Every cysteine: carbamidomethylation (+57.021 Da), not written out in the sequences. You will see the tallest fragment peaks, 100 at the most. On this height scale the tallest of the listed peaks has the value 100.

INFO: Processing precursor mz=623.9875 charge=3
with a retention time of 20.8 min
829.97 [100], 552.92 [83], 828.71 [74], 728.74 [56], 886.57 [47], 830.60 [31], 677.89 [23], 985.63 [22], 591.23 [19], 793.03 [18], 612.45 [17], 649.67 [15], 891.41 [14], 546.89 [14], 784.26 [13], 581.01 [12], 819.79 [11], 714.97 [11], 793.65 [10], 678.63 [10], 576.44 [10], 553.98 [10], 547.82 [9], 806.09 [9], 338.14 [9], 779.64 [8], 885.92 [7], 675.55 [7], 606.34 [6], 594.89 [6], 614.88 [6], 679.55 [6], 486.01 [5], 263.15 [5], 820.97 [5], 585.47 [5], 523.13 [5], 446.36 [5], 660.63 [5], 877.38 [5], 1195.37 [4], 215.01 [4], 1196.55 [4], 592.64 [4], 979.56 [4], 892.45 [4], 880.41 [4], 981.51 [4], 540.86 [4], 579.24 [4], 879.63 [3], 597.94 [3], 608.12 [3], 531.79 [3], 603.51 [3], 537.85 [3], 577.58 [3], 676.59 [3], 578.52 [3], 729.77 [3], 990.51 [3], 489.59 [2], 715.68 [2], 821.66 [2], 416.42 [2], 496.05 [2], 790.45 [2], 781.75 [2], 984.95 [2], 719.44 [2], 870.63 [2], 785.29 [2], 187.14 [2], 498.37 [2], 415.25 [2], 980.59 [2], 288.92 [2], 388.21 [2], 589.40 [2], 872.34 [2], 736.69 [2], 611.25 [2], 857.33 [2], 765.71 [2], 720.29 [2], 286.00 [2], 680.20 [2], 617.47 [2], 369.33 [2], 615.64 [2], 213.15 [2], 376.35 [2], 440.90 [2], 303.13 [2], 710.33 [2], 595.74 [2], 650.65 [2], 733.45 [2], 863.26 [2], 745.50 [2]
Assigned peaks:
y3 +LKR 416.42
y4 +C 576.44
y5 +V 675.55
y5(2+) 338.14
y6 +D 790.45
y7 +T 891.41
y8 +V 990.51
y8(2+) 496.05
y10(2+) +GL 581.01
y11(2+) +H 649.67
y12(2+) +G 677.89
y13(2+) +T 728.74
y14(2+) +E 793.03
y15(2+) +A 828.71
y16(2+) +D 885.92
y16(3+) 591.23
b2 +VD 215.01
b9 880.41
b10 +V 979.56
b11(2+) +T 540.86
a2 187.14
b15(2+) or y14-H2O(2+) 784.26
y15-H2O(2+) or y15-NH3(2+) 819.79
y4 M+1 577.58
y5 M+1 676.59
y7 M+1 892.45
b10 M+1 980.59
Suggested sequence: VDAETGHGLVTDVCLKR
Match probability: 0.99
Alternatives: none close
Mods: only the fixed ones | Molecular formula: C78H132N24O27S | Precursor mass error: -0.4 ppm | Bond coverage: 13 of 16 | Protein's organism: Acetobacterium wieringae | Precursor neutral mass: 1868.941 Da | Residues whose order the peaks leave open: G8-L9, L15-R17

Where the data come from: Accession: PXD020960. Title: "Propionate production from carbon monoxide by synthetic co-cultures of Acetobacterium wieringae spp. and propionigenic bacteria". Species in the dataset: Acetobacterium wieringae and Anaerotignum neopropionicum DSM 3847. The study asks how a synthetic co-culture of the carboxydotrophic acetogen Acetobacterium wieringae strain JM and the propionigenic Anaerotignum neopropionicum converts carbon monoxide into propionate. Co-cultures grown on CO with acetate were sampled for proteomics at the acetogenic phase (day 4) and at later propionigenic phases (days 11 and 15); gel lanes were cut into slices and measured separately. The sample: strain: Acetobacterium wieringae strain JM + Anaerotignum neopropionicum DSM 3847; material: cell pellet; treatment: carbon monoxide with 20 mM acetate; medium: basal medium with 1 mM formate, 0.1 g/L yeast extract, 20 mM acetate, CO/N2/CO2 (50:30:20) headspace; time: day 4; extract: SDS lysate, in-gel trypsin digest; fraction: gel slice 2. Protein digestion was performed with trypsin. The measurements used LTQ Orbitrap as the mass spectrometer and CID for fragmentation. MS2 resolution: low (0.5 m/z tolerance).